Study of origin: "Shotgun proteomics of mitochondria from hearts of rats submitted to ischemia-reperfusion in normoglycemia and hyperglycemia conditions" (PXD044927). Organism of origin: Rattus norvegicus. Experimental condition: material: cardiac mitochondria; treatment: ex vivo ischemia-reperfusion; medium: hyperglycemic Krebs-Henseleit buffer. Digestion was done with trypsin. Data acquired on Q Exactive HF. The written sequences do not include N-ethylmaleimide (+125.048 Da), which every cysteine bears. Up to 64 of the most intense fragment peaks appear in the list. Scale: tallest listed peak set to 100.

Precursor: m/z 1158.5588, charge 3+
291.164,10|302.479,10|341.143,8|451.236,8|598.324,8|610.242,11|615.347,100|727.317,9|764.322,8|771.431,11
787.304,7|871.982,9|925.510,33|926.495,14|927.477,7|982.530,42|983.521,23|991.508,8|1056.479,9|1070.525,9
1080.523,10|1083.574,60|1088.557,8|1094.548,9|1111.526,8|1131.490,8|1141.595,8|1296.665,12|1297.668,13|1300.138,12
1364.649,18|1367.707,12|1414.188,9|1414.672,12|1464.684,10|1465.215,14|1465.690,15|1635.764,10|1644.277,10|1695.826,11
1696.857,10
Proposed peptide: SVGDGETVEFDVVEGEKGAEAAN[Deamidated]VTGPGGVPVQGSK 0.80
Neutral mass: 3472.655 Da
Explained peaks: 291.164 y3, 341.143 b4-H2O, 598.324 y6-NH3, 615.347 y6, 727.317 b8-H2O, 771.431 y8, 925.510 y10, 982.530 y11, 1070.525 y23++, 1083.574 y12, 1297.668 y14, 1465.215 y30++, 1635.764 y34-NH3++, 1644.277 y34++, 1696.857 y19